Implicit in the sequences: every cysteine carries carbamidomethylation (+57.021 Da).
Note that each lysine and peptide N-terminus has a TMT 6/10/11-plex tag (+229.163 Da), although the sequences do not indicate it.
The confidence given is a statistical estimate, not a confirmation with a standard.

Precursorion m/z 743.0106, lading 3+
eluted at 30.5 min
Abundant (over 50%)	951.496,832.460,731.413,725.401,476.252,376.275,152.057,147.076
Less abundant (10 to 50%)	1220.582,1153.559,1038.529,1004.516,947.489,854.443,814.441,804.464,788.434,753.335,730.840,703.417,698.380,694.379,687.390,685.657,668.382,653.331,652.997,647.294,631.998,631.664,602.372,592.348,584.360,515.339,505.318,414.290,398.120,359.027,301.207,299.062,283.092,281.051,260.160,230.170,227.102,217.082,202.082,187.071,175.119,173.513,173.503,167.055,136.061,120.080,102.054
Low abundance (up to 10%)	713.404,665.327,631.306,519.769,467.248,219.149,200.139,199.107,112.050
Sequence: ALTSETN[Deamidated]GTDSNGSNSSNIQ
Chance of being right: 0.99
Calculated monoisotopic mass: 2226.0087 Da; Mass error: +0.6 ppm; Explained intensity: 36%; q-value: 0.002; Protein: Protein phosphatase 3 catalytic subunit alpha (PPP3CA, Q08209); Measured neutral mass: 2226.010 Da
Peaks accounted for: 102.054: Imm-E; 147.076: y1; 230.170: cleaved tag; 260.160: y2; 301.207: b1; 414.290: b2; 515.339: b3; 584.360: b4-H2O; 602.372: b4; 703.417: a5; 713.404: b5-H2O; 731.413: b5; 804.464: a6; 832.460: b6; 947.489: b7; 1004.516: b8; 1220.582: b10

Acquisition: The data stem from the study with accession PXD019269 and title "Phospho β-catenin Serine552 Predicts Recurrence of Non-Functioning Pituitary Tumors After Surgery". Species: Homo sapiens. Experimental condition: material: pituitary tumour tissue; clinical group: non-functioning pituitary tumour; extract: TiO2 phosphopeptide enrichment; tmt channels: non-invasive/non-recurrent (126), invasive (127, 129), recurrent (130); fraction: bRPLC fraction 9. Proteins were proteolysed with trypsin. Instrument: LTQ Orbitrap; fragmentation: HCD.